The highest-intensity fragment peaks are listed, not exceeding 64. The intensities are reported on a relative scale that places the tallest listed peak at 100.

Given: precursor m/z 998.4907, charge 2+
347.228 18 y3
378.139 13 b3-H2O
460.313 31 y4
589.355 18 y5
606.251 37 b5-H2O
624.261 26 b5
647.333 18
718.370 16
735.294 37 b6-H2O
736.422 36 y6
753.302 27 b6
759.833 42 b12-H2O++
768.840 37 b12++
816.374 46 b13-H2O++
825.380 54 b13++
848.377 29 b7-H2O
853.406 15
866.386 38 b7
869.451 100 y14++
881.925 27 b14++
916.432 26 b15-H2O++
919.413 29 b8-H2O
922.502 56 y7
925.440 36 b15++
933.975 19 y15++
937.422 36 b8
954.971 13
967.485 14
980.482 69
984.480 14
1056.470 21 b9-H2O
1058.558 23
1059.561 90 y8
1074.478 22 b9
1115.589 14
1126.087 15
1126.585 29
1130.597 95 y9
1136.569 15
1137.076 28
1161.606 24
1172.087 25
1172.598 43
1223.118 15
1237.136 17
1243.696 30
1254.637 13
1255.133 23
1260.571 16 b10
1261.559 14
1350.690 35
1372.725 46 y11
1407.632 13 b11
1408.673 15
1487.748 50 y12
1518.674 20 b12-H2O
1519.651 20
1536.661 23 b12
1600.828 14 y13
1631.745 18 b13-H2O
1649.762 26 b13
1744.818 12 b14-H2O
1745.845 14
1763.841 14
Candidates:
1) EEHLDEIAHWFEILSK 99%
PTMs: none
Formula: C92H134N22O28
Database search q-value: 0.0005
Observed mass: 1994.967 Da

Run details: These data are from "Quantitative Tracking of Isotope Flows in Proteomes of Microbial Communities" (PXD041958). Sample conditions: organism: acid mine drainage microbial community; material: biofilm; time: time point 0; setting: laboratory bioreactor, 40 °C, aerobic. Cleaved with trypsin. MS/MS on LTQ Orbitrap Velos, fragmentation by CID.